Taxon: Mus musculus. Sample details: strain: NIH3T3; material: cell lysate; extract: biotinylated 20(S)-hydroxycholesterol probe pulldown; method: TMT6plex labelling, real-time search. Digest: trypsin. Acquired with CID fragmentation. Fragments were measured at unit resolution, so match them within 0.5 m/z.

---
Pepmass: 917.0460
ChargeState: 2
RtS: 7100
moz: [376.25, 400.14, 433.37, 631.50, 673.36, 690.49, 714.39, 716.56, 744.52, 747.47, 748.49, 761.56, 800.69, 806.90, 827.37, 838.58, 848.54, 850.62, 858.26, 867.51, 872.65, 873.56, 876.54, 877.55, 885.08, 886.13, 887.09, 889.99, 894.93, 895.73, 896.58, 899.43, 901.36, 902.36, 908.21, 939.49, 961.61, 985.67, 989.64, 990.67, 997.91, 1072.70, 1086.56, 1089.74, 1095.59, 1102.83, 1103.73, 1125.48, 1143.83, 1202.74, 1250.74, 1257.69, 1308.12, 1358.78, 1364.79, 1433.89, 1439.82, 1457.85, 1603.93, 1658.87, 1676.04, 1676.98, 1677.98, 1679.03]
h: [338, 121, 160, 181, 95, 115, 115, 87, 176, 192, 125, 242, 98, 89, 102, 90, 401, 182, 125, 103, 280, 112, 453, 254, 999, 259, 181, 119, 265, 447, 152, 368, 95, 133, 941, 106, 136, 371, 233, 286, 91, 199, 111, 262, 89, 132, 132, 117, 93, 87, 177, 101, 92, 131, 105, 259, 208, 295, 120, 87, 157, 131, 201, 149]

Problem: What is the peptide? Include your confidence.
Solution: [+229.1629]-GLGSSIQLSANTVK[+229.1629]
Conf.: very high

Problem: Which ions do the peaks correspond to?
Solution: y1 376.25 | y4 690.49 | y5 761.56 | y6 848.54 | y7 961.61 | y8 1089.74 | y9 1202.74 | y12 1433.89 | b5 631.50 | b6 744.52 | b7 872.65 | b8 985.67 | b9 1072.70 | b10 1143.83 | b11 1257.69 | b12 1358.78 | b13 1457.85 | b13-18 1439.82 | a6 716.56 | parent-18^2+ 908.21 | b7 13C 873.56